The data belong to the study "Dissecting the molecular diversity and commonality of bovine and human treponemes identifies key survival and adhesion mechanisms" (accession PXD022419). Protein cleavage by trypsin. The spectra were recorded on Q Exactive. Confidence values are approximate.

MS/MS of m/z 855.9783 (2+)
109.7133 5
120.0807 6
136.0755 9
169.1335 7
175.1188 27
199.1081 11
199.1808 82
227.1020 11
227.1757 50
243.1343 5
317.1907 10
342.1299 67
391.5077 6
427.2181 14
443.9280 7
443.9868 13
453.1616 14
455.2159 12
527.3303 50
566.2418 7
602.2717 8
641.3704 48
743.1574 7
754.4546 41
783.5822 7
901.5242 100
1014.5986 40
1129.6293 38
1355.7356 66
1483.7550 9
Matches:
* ILEPEDIFLNPIAAR | 0.99
Molecular formula: C79H127N19O23; Theoretical neutral mass: 1709.9352 Da; Mass error: +4.0 ppm; Explained intensity: 85%; Bonds covered: 10 of 14; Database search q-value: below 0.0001; Source protein: NlpC/P60 family protein (FUT82_05435, A0A0B7GUJ5); Location: 158-172; Neutral mass: 1709.942 Da; Residues whose order the peaks leave open: P4-E5, P11-I12
Fragment ions: 120.0807 imm(F), 175.1188 y1, 199.1081 internal EP-CO, 199.1808 a2, 227.1020 internal EP, 227.1757 b2, 243.1343 internal LE, 317.1907 y3, 342.1299 internal PED, 455.2159 internal PEDI, 527.3303 y5, 641.3704 y6, 754.4546 y7, 901.5242 y8, 1014.5986 y9, 1129.6293 y10, 1355.7356 y12